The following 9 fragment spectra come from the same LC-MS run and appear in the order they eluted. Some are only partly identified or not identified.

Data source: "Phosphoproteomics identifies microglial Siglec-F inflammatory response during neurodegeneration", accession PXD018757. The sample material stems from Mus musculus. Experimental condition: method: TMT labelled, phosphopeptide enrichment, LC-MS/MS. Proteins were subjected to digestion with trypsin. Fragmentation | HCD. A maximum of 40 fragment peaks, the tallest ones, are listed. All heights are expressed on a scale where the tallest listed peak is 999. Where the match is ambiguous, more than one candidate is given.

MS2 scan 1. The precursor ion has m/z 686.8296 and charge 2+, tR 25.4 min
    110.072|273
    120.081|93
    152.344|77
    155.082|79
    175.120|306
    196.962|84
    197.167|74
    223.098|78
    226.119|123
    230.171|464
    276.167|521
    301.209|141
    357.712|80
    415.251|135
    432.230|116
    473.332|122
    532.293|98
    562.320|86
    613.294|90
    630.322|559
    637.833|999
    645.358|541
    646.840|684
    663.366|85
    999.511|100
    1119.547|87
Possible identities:
1. (tmt)-ANFT(ph)PQETR, probability 99%
Marked peaks:
- y_1, 175.120
- y_2, 276.167
- y_5, 630.322
- b_1, 301.209
- b_2, 415.251
- b_3, 562.320
- y_5-NH3, 613.294
- b_4-H3PO4, 645.358
- b_7-H3PO4, 999.511
- internal-PQ, 226.119
- F immonium, 120.081
- tag ion, 230.171

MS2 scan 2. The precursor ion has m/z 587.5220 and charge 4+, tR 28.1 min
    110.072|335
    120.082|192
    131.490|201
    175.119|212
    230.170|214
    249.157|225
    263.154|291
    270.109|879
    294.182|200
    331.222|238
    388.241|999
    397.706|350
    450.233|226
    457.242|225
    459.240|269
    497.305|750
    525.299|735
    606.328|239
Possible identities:
1. (tmt)-ASHPGDFPLT(ph)PHAS(ph)PDRR, probability 90%
Marked peaks:
- y_1, 175.119
- y_2, 331.222
- b_2, 388.241
- b_3, 525.299
- b_3++, 263.154
- b_6++, 397.706
- y_8-H3PO4++, 459.240
- a_3, 497.305
- internal-PGD, 270.109
- H immonium, 110.072
- F immonium, 120.082
- tag ion, 230.170

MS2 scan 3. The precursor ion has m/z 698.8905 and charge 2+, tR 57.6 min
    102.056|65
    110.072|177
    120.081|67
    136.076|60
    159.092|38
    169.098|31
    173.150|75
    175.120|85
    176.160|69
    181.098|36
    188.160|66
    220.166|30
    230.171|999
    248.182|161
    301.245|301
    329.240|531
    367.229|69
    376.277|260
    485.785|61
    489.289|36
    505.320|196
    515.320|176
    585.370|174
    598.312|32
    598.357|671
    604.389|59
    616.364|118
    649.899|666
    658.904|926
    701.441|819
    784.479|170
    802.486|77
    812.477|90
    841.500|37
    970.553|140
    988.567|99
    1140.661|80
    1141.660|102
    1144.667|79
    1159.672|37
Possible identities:
1. (tmt)-VWT(ph)PVEK(tmt), probability 99%
Marked peaks:
- y_1, 376.277
- y_2, 505.320
- y_3, 604.389
- y_4, 701.441
- b_1, 329.240
- b_2, 515.320
- y_5-H3PO4, 784.479
- y_6-H3PO4, 970.553
- y_6-H3PO4++, 485.785
- b_3-H3PO4, 598.357
- a_1, 301.245
- parent-H3PO4++, 649.899
- E immonium, 102.056
- W immonium, 159.092
- tag ion, 230.171

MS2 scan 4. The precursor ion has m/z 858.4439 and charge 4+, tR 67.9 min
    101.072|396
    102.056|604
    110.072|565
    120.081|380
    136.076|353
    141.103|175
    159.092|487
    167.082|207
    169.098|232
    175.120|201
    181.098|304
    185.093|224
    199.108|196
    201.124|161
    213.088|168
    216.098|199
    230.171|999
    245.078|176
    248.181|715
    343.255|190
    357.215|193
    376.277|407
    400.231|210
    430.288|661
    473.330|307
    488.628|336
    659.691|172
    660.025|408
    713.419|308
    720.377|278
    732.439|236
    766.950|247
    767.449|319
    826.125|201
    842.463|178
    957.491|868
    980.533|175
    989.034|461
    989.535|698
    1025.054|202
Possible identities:
1. (tmt)-LSPWEDLSQAPTMDS(ph)PLEK(tmt)NPRPAGR, probability 85%
2. none of these, probability 15%
Marked peaks:
- y_1, 175.120
- y_4, 400.231
- y_11++, 732.439
- y_11+++, 488.628
- b_1, 343.255
- b_2, 430.288
- b_4, 713.419
- b_5, 842.463
- b_6, 957.491
- y_12-H3PO4++, 766.950
- y_16-H3PO4++, 989.034
- Q immonium, 101.072
- E immonium, 102.056
- W immonium, 159.092
- tag ion, 230.171
- y_12-H3PO4++ iso1, 767.449
- y_16-H3PO4++ iso1, 989.535

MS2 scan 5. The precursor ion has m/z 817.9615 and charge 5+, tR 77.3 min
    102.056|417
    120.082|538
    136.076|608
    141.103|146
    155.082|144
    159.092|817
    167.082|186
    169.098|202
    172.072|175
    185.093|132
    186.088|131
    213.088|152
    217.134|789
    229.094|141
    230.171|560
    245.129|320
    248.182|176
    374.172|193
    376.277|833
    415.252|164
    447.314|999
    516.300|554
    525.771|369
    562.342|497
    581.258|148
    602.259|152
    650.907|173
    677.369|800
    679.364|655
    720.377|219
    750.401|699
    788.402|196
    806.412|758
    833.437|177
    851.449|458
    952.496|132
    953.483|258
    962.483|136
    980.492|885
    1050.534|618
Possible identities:
1. (tmt)-GQTYATEWS(ph)DDESGNPFGGNEANGGANPFEDDAK(tmt), probability 60%
2. (tmt)-GQTYATEWSDDES(ph)GNPFGGNEANGGANPFEDDAK(tmt), probability 30%
Marked peaks (first sequence):
- y_1, 376.277
- y_2, 447.314
- y_3, 562.342
- y_4, 677.369
- y_5, 806.412
- y_6, 953.483
- y_7, 1050.534
- y_7++, 525.771
- b_2, 415.252
- b_3, 516.300
- b_4, 679.364
- b_5, 750.401
- b_6, 851.449
- b_7, 980.492
- y_5-H2O, 788.402
- b_6-H2O, 833.437
- b_7-H2O, 962.483
- a_7, 952.496
- internal-GN, 172.072
- internal-AN, 186.088
- internal-PF-CO, 217.134
- internal-GGN, 229.094
- internal-PF, 245.129
- internal-PFE, 374.172
- internal-PFGGNE, 602.259
- E immonium, 102.056
- F immonium, 120.082
- Y immonium, 136.076
- W immonium, 159.092
- tag ion, 230.171

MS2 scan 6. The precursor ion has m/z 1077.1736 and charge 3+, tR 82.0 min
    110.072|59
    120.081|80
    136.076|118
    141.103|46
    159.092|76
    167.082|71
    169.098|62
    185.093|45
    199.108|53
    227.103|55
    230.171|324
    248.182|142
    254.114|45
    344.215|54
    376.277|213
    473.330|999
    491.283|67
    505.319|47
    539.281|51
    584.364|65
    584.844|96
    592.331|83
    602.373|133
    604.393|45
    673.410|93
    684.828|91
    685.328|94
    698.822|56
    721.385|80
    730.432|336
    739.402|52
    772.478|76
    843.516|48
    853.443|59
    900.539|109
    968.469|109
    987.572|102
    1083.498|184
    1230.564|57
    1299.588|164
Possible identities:
1. (tmt)-NFTFNDDFS(ph)PSSTSSADLSGLGAEPK(tmt), probability 85%
2. none of these, probability 15%
Marked peaks:
- y_1, 376.277
- y_2, 473.330
- y_3, 602.373
- y_4, 673.410
- y_5, 730.432
- y_6, 843.516
- y_7, 900.539
- y_8, 987.572
- b_1, 344.215
- b_2, 491.283
- b_3, 592.331
- b_4, 739.402
- b_5, 853.443
- b_6, 968.469
- b_7, 1083.498
- b_8, 1230.564
- y_3-H2O, 584.364
- b_4-H2O, 721.385
- b_9-H3PO4, 1299.588
- internal-PS-H2O, 167.082
- internal-PS, 185.093
- internal-EP-CO, 199.108
- internal-EP, 227.103
- F immonium, 120.081
- tag ion, 230.171

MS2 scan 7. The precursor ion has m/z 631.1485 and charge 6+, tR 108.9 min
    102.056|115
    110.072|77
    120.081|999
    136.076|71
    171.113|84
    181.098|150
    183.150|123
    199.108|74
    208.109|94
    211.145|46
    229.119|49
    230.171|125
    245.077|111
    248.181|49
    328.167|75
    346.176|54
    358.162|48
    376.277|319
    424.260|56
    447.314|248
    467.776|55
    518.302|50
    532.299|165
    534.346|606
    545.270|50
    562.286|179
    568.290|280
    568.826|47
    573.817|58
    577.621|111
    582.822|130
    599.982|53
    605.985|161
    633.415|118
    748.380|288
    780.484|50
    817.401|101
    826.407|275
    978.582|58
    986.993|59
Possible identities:
1. (tmt)-MK(tmt)ESETFS(ph)DSS(ph)PIEIIDEFPTFVSAK(tmt), probability 40%
2. (tmt)-MK(tmt)ESET(ph)FSDSS(ph)PIEIIDEFPTFVSAK(tmt), probability 25%
3. (tmt)-MK(tmt)ESETFS(ph)DS(ph)SPIEIIDEFPTFVSAK(tmt), probability 10%
4. (tmt)-MK(tmt)ESETFSDS(ph)S(ph)PIEIIDEFPTFVSAK(tmt), probability 5%
5. none of these, probability 20%
Marked peaks (first sequence):
- y_1, 376.277
- y_2, 447.314
- y_3, 534.346
- y_4, 633.415
- y_5, 780.484
- y_7, 978.582
- b_3++, 424.260
- b_4++, 467.776
- b_5++, 532.299
- b_6++, 582.822
- b_6-H2O++, 573.817
- b_9-H3PO4++, 748.380
- internal-PT-CO, 171.113
- internal-PT-H2O, 181.098
- internal-PI-CO, 183.150
- internal-PT, 199.108
- internal-PI, 211.145
- internal-ID, 229.119
- internal-DE, 245.077
- internal-FPT-H2O, 328.167
- internal-FPT, 346.176
- internal-IDE, 358.162
- E immonium, 102.056
- F immonium, 120.081
- tag ion, 230.171

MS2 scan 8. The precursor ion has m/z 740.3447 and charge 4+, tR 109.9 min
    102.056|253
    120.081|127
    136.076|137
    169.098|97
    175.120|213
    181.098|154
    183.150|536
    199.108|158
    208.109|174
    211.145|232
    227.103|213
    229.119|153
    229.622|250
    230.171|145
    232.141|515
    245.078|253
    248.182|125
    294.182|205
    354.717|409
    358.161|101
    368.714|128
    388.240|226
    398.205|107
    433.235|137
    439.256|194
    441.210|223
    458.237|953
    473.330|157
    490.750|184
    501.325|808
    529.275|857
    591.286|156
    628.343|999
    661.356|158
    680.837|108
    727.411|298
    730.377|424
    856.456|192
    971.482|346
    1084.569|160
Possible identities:
1. (tmt)-TGLC(cam)S(ph)PEDNSLT(ph)PLLDEVVAPEGR, probability 75%
2. (tmt)-TGLC(cam)S(ph)PEDNS(ph)LTPLLDEVVAPEGR, probability 20%
Marked peaks (first sequence):
- y_1, 175.120
- y_2, 232.141
- y_3++, 181.098
- y_4, 458.237
- y_4++, 229.622
- y_5, 529.275
- y_6, 628.343
- y_7, 727.411
- y_8, 856.456
- y_9, 971.482
- y_10, 1084.569
- b_2, 388.240
- b_3, 501.325
- b_4, 661.356
- y_4-NH3, 441.210
- b_5-H3PO4, 730.377
- a_3, 473.330
- internal-AP, 169.098
- internal-PL-CO, 183.150
- internal-PE-CO, 199.108
- internal-PL, 211.145
- internal-PE, 227.103
- internal-LD, 229.119
- internal-ED, 245.078
- internal-LDE, 358.161
- internal-PLLD, 439.256
- E immonium, 102.056
- tag ion, 230.171

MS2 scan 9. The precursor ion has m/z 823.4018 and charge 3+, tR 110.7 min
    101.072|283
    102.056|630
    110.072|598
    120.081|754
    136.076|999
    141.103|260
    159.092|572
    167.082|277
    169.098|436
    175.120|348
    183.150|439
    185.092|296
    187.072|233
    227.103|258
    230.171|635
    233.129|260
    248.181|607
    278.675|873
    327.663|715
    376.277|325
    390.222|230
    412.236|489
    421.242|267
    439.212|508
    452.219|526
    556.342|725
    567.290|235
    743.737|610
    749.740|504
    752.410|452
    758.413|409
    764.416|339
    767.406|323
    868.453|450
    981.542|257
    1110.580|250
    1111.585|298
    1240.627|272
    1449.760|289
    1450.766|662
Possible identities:
1. (tmt)-SRT(ph)PTS(ph)PLEELTSLFTSGR, probability 75%
2. (tmt)-S(ph)RTPTS(ph)PLEELTSLFTSGR, probability 5%
3. (tmt)-SRT(ph)PT(ph)SPLEELTSLFTSGR, probability 5%
Marked peaks (first sequence):
- y_1, 175.120
- y_5, 567.290
- y_7, 767.406
- y_8, 868.453
- y_9, 981.542
- y_10, 1110.580
- y_13, 1449.760
- b_3++, 327.663
- b_3-H3PO4, 556.342
- b_3-H3PO4++, 278.675
- E immonium, 102.056
- F immonium, 120.081
- tag ion, 230.171
- y_10 iso1, 1111.585